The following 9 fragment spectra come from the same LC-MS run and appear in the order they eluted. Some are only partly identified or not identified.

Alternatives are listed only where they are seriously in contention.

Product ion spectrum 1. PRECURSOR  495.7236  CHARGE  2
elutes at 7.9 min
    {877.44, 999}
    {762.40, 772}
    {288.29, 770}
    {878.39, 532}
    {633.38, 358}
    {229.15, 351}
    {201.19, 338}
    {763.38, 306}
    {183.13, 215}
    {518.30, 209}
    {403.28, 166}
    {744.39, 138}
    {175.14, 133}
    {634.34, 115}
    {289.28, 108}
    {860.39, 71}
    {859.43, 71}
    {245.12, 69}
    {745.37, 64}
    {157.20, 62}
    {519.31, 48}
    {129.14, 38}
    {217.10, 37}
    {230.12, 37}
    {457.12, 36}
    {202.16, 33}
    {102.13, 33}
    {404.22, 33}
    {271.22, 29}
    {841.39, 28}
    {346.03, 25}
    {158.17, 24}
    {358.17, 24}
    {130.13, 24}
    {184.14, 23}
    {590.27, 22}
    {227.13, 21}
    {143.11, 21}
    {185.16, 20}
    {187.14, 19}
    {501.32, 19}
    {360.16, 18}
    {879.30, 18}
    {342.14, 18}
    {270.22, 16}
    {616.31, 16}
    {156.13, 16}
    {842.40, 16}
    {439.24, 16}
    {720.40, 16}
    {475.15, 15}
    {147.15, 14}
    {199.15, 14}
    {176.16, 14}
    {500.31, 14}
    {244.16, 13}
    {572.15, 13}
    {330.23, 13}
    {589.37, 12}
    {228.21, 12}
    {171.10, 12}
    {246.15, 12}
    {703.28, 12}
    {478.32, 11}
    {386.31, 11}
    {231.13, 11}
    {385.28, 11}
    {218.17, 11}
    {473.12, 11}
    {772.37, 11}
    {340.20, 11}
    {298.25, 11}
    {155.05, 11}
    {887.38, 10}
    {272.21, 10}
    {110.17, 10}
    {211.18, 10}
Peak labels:
y1+ 175.14
y2+ 288.29
y3+ 403.28
y4+ 518.30
y5+ 633.38
y6+ 762.40
y7+ 877.44
b2+ 229.15
b3+ 358.17
y1-H2O+ 157.20
y2-NH3+ 271.22
y6-H2O+ 744.39
y7-H2O+ 859.43
y7-NH3+ 860.39
a2+ 201.19
y3+ isotope 404.22
y4+ isotope 519.31
y5+ isotope 634.34
y6+ isotope 763.38
y7+ isotope 878.39
Proposed sequence: LDEDDDLR
P(correct): 99%
Other possibilities: none
Chemical formula: C39H63N11O19
Species: Nitrosopumilus maritimus
Precursor neutral mass: 989.433 Da

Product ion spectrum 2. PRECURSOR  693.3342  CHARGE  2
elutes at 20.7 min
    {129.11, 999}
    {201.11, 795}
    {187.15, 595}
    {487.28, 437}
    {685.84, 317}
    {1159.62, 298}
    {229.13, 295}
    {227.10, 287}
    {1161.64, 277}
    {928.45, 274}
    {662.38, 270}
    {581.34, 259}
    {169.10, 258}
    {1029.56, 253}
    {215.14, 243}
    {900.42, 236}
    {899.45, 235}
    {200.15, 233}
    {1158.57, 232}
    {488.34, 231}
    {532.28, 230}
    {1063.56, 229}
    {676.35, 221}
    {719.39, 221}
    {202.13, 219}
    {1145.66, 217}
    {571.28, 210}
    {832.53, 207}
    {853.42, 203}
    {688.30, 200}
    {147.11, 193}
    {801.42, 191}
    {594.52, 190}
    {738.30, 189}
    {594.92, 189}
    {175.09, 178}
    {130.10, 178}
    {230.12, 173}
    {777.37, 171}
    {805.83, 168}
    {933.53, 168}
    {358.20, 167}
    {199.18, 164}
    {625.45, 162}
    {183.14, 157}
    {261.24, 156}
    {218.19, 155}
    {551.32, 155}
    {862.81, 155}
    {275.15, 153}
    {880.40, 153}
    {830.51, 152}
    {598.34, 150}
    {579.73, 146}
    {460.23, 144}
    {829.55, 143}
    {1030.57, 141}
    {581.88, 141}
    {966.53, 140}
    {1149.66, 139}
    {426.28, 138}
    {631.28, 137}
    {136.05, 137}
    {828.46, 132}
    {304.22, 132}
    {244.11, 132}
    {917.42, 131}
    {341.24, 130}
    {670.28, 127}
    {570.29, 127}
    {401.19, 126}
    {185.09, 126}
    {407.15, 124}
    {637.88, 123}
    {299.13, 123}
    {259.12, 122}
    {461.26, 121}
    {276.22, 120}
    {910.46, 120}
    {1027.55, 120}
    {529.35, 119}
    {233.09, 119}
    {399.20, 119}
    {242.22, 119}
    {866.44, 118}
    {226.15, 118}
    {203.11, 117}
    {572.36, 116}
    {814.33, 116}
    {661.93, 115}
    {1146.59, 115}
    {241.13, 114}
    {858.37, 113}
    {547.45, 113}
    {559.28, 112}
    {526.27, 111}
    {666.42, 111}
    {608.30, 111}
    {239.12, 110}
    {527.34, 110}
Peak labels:
y1+ 147.11
y2+ 275.15
y6+ 828.46
y7+ 899.45
b2+ 229.13
b3+ 358.20
b4+ 487.28
y1-H2O+ 129.11
a2+ 201.11
immonium Y 136.05
Proposed sequence: DIEEAYDQFKK
P(correct): 90%
Other possibilities: none
Chemical formula: C62H92N14O22
Species: Nitrosopumilus maritimus
Precursor neutral mass: 1384.654 Da

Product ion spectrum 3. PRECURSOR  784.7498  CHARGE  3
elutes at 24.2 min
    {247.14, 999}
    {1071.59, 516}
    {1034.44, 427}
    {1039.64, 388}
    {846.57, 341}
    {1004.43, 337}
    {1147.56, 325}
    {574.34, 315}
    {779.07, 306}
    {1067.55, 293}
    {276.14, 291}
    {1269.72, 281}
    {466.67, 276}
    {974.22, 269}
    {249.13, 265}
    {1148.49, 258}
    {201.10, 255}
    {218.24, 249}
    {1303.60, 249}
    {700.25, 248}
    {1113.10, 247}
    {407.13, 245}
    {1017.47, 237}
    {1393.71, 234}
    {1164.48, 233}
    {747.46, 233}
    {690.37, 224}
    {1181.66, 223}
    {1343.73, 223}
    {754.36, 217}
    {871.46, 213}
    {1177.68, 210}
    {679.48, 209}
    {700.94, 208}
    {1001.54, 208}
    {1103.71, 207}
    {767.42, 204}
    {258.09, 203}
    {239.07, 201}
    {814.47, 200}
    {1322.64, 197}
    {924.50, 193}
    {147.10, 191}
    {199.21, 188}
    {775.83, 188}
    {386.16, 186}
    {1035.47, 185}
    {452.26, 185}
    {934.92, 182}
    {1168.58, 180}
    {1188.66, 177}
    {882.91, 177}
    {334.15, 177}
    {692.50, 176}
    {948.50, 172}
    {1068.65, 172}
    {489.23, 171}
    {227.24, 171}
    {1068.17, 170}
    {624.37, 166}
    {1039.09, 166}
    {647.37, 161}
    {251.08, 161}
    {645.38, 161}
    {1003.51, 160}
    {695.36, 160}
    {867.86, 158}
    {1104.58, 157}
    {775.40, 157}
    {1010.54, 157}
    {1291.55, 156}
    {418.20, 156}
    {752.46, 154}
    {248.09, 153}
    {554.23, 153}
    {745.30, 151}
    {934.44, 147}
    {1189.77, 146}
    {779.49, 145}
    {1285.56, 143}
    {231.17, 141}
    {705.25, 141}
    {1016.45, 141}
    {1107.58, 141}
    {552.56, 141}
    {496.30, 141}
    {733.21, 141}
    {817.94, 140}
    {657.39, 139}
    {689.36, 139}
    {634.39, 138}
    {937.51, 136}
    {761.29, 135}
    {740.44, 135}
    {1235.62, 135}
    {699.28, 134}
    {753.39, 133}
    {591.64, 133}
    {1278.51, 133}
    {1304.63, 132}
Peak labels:
y1+ 147.10
y2+ 218.24
y6+ 690.37
y10+ 1107.58
y13+ 1393.71
y20++ 1039.09
b2+ 276.14
b6+ 634.39
b7+ 747.46
b8+ 846.57
b11+ 1188.66
b20++ 1068.17
y11-NH3+ 1147.56
y9-NH3+ or y19++ 1003.51
b21++ or y21-H2O++ 1103.71
precursor-H2O+++ 779.07
y11-NH3+ isotope 1148.49
b11+ isotope 1189.77
Proposed sequence: KFATSVLVINDGSSDKTEEIAK
P(correct): 99%
Other possibilities: none
Chemical formula: C102H170N26O37
Species: Nitrosopumilus maritimus
Precursor neutral mass: 2351.228 Da

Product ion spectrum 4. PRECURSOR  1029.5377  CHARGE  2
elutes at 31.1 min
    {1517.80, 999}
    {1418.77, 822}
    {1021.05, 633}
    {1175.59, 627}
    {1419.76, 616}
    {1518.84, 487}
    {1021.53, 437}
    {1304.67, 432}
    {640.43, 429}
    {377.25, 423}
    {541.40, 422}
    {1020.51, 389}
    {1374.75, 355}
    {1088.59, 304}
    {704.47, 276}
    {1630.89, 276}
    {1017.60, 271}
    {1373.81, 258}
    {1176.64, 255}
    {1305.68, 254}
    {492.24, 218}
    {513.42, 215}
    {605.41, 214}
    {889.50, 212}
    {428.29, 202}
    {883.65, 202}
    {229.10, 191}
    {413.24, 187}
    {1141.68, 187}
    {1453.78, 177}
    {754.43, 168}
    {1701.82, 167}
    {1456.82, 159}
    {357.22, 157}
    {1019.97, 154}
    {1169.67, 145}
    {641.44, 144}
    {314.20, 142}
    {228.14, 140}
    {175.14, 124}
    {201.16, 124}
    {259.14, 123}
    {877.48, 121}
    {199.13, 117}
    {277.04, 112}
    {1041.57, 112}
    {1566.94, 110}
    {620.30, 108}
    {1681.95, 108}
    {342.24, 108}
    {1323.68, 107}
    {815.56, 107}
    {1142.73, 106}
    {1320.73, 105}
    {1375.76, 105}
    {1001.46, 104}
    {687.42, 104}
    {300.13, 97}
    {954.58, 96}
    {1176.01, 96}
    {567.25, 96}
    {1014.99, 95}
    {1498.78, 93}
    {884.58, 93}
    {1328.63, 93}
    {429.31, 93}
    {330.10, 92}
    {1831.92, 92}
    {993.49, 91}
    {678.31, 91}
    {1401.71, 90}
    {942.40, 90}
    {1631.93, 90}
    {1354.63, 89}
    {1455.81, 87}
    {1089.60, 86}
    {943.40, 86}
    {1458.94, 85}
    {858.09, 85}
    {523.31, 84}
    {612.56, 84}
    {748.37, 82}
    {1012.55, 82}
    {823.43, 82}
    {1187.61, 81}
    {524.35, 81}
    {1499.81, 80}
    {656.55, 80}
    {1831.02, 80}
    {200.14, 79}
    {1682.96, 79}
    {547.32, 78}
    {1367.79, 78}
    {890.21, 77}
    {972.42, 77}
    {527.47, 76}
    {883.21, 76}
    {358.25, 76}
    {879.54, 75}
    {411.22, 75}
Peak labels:
y1+ 175.14
y3+ 377.25
y4+ 492.24
y5+ 605.41
y6+ 704.47
y8+ 889.50
y9+ 1017.60
y10+ 1088.59
y11+ 1175.59
y12+ 1304.67
y13+ 1418.77
y14+ 1517.80
y15+ 1630.89
y16+ 1701.82
y17+ 1831.02
b2+ 228.14
b3+ 357.22
b4+ 428.29
b5+ 541.40
b6+ 640.43
b7+ 754.43
b8+ 883.65
b10+ 1041.57
b11+ 1169.67
b13+ 1354.63
b14+ 1453.78
b15+ 1566.94
b16+ 1681.95
y6-NH3+ 687.42
y13-NH3+ 1401.71
b4-NH3+ 411.22
b5-H2O+ 523.31
a5+ 513.42
a11+ 1141.68
precursor-H2O++ 1020.51
b6+ isotope 641.44
b8+ isotope 884.58
y10+ isotope 1089.60
y12+ isotope 1305.68
y13+ isotope 1419.76
y14+ isotope 1518.84
y15+ isotope 1631.93
b16+ isotope 1682.96
y17+ isotope 1831.92
Proposed sequence: KVEAIVNESAQNAVIDAMR
P(correct): 99%
Other possibilities: none
Chemical formula: C86H148N26O30S
Species: Nitrosopumilus maritimus
Precursor neutral mass: 2057.061 Da

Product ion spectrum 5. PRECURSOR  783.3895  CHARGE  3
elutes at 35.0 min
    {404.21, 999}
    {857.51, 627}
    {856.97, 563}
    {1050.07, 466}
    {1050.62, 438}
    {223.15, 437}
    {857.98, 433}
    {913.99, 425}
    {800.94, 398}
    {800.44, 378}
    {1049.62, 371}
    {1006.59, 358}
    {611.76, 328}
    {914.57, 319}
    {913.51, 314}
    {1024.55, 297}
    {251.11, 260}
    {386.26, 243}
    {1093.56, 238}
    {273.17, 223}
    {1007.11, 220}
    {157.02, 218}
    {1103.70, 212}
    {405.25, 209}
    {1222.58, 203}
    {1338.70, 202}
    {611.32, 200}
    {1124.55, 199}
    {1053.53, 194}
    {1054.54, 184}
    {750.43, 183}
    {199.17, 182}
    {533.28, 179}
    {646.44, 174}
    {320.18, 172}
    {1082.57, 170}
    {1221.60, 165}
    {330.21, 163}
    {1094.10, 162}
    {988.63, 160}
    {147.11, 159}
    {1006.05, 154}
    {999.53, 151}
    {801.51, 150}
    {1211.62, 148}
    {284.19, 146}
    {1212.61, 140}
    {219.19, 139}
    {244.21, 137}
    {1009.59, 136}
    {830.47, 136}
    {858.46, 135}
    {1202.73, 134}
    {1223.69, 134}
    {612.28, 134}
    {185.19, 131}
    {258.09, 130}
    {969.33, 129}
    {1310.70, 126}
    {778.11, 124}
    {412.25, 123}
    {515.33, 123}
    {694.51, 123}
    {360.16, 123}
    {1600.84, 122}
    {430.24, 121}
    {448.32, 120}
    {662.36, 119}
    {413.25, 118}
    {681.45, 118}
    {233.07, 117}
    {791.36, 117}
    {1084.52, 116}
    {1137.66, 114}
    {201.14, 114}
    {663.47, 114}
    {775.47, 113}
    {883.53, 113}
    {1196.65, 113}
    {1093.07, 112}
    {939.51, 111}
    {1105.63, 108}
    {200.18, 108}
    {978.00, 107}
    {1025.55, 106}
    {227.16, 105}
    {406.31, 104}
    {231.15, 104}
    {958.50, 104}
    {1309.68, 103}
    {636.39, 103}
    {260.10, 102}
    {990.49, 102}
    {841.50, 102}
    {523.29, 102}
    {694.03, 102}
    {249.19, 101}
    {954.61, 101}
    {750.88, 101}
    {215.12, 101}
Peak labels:
y1+ 147.11
y3+ 404.21
y4+ 533.28
y5+ 646.44
y7+ 830.47
y9+ 1082.57
y10+ 1211.62
y14++ 800.44
y15++ 856.97
y16++ 913.51
y18++ 1006.05
y19++ 1049.62
b2+ 251.11
b5+ 523.29
b6+ 636.39
b10+ 1024.55
b11+ 1137.66
y3-H2O+ 386.26
y4-H2O+ 515.33
b2-H2O+ 233.07
b3-H2O+ 320.18
a2+ 223.15
y3+ isotope 405.25
b10+ isotope 1025.55
y10+ isotope 1212.61
Proposed sequence: YSSGQIITSSIEHDAILEPC(+57.02)K
P(correct): 98%
Other possibilities: none
Chemical formula: C101H162N26O36S
Species: Nitrosopumilus maritimus
Precursor neutral mass: 2347.147 Da

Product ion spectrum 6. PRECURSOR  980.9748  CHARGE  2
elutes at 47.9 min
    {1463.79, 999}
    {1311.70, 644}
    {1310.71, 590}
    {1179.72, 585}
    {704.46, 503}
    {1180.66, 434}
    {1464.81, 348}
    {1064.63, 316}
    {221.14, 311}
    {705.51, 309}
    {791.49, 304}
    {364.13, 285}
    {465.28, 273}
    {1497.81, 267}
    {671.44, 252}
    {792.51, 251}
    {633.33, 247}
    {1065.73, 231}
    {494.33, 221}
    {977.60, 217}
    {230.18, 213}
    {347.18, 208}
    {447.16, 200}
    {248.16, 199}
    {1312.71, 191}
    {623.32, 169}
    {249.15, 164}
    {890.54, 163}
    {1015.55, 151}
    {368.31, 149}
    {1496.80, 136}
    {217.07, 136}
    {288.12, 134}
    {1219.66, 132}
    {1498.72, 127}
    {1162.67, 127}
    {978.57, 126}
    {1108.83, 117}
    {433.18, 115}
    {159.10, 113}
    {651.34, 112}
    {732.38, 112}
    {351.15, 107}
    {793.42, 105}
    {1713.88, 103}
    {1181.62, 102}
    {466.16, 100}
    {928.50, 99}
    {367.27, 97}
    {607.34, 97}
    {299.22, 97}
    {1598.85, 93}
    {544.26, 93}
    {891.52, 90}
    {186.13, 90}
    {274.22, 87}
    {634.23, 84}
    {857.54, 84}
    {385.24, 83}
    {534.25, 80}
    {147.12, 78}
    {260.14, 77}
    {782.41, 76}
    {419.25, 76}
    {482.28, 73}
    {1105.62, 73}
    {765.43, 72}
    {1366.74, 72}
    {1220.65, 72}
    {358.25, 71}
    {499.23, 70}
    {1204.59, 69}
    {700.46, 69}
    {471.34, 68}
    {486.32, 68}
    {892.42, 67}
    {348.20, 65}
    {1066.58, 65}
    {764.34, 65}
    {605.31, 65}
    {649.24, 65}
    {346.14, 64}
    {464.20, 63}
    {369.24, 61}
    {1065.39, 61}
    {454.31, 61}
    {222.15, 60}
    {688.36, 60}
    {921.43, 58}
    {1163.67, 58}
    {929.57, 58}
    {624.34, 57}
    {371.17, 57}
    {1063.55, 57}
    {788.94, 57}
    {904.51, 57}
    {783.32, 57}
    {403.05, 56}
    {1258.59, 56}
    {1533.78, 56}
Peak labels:
y1+ 147.12
y2+ 248.16
y3+ 347.18
y4+ 494.33
y5+ 607.34
y6+ 704.46
y7+ 791.49
y8+ 890.54
y9+ 977.60
y10+ 1064.63
y11+ 1179.72
y12+ 1310.71
y13+ 1496.80
b2+ 249.15
b3+ 364.13
b4+ 465.28
b5+ 651.34
b6+ 782.41
b15+ 1713.88
y2-H2O+ 230.18
y11-NH3+ 1162.67
y16-H2O++ 921.43
b3-H2O+ 346.14
b4-H2O+ 447.16
b5-H2O+ 633.33
b6-H2O+ 764.34
a2+ 221.14
a5+ 623.32
immonium W 159.10
b4+ isotope 466.16
b5-H2O+ isotope 634.23
y8+ isotope 891.52
y9+ isotope 978.57
y11-NH3+ isotope 1163.67
y11+ isotope 1180.66
Proposed sequence: TFDTWMDSSVSPLFVTK
P(correct): 99%
Other possibilities: none
Chemical formula: C90H133N19O28S
Species: Nitrosopumilus maritimus
Precursor neutral mass: 1959.935 Da

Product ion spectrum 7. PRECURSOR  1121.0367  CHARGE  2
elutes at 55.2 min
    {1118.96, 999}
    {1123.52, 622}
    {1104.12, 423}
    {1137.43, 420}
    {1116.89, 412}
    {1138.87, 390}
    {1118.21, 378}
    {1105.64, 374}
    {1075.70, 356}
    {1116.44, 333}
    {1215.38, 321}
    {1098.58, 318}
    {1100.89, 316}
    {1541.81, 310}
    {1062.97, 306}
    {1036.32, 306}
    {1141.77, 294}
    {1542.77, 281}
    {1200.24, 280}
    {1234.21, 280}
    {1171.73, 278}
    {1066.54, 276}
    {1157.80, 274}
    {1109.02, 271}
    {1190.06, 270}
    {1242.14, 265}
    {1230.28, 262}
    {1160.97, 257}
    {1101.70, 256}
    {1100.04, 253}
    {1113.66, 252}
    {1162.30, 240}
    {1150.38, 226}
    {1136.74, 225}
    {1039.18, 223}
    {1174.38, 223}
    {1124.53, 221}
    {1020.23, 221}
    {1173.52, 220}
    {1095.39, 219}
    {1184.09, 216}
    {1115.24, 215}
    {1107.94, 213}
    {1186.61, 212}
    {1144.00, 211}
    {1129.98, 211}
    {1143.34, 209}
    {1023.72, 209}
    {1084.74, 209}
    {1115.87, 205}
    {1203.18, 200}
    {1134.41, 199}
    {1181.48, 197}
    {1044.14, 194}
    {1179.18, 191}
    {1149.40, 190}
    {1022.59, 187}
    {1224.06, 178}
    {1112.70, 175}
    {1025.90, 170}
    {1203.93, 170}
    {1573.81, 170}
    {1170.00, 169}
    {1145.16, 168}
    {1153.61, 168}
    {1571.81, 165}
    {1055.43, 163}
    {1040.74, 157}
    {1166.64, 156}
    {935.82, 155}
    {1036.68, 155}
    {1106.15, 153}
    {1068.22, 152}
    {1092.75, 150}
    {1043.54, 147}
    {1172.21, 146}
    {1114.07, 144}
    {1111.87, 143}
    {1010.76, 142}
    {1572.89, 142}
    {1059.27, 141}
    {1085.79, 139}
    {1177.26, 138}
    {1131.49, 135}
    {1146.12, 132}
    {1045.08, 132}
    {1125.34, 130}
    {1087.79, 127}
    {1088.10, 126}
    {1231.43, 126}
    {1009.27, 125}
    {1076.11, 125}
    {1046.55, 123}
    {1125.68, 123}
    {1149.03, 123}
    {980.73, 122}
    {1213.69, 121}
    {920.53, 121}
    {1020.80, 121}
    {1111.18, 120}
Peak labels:
y10+ 1153.61
y14+ 1541.81
y14+ isotope 1542.77
Proposed sequence: GSIVDIDPFGSPAAFFDC(+57.02)GIR
P(correct): 60%
Other possibilities: none
Precursor neutral mass: 2240.059 Da

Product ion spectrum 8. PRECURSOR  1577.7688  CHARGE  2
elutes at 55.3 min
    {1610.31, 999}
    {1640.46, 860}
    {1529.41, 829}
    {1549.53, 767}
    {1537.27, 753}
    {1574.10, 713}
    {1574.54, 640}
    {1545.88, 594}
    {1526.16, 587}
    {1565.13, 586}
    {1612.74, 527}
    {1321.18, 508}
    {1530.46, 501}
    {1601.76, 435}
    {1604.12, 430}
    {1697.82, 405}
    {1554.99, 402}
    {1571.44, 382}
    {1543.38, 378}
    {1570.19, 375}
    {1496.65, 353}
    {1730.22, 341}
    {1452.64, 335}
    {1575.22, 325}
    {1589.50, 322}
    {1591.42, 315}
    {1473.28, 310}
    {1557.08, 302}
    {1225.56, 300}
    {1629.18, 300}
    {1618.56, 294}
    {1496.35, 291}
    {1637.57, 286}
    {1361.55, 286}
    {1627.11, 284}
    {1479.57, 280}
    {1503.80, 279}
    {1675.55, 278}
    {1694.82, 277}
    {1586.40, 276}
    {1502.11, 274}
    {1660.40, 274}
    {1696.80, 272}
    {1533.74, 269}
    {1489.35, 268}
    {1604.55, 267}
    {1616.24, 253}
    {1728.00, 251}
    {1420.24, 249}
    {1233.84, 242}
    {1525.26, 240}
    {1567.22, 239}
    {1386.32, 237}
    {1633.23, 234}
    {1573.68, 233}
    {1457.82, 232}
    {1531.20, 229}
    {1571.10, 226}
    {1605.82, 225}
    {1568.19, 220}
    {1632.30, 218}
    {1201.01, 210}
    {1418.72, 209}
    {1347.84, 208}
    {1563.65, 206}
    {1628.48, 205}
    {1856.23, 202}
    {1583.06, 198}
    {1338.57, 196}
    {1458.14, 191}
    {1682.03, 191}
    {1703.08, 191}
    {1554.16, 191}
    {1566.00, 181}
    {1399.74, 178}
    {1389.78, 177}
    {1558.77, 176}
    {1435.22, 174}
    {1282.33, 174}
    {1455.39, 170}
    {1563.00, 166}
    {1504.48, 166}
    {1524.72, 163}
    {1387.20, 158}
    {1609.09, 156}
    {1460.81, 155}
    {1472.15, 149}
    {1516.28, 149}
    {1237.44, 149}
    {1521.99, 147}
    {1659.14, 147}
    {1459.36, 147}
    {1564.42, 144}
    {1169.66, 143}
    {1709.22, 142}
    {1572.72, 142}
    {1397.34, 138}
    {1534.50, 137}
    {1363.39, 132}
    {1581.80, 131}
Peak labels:
b12+ 1233.84
Proposed sequence: AIAELPLEGLPETETLFYQDDPMEFSAK
P(correct): 60%
Other possibilities: none
Precursor neutral mass: 3153.523 Da

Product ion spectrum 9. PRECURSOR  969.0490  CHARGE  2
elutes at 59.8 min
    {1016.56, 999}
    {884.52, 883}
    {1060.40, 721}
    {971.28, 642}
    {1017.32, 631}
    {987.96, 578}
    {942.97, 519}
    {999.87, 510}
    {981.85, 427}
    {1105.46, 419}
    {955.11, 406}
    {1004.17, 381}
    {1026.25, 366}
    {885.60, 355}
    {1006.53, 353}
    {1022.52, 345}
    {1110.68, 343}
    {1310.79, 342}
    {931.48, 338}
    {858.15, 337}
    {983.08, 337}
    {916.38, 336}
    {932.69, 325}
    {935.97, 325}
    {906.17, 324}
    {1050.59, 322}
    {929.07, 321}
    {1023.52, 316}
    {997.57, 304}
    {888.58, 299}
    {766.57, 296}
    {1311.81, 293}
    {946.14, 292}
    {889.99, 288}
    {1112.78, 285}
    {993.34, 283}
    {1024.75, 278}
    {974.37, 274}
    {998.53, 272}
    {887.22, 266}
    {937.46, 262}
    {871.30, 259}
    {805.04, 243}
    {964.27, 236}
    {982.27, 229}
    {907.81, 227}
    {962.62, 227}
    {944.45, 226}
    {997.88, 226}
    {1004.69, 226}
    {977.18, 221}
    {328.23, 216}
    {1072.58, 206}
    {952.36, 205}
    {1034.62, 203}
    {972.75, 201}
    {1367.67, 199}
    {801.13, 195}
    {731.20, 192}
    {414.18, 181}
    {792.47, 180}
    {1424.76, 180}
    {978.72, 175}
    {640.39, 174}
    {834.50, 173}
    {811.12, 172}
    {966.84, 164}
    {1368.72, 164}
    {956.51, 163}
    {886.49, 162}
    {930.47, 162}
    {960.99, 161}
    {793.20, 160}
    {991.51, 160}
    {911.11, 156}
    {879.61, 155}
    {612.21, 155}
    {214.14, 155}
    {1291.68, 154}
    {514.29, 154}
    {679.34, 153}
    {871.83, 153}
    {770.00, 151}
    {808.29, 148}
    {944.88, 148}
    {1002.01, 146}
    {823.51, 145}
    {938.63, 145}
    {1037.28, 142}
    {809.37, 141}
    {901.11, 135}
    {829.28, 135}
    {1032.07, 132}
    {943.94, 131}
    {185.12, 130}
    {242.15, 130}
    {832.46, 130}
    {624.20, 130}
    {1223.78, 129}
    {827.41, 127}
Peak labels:
y8+ 884.52
y9+ 997.57
y10+ 1110.68
y11+ 1223.78
y12+ 1310.79
b2+ 214.14
b3+ 328.23
b4+ 514.29
b7+ 827.41
y2-H2O+ 242.15
y8+ isotope 885.60
y12+ isotope 1311.81
Proposed sequence: NVNWLSLIIPNDANLIK
P(correct): 90%
Other possibilities: none
Chemical formula: C89H145N23O25
Species: Nitrosopumilus maritimus
Precursor neutral mass: 1936.083 Da

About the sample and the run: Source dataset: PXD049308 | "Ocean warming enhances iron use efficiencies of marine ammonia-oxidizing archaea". The sample derives from Nitrosopumilus maritimus SCM1. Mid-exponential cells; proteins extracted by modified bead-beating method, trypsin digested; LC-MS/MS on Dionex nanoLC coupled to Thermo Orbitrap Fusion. Recorded for this sample: strain: SCM1; material: whole cells; medium: trace metal clean medium with 1 mM ammonia. Peptides were generated by digestion with trypsin. The experiment used Orbitrap Fusion as its mass spectrometer. MS2 resolution: low (0.5 m/z tolerance).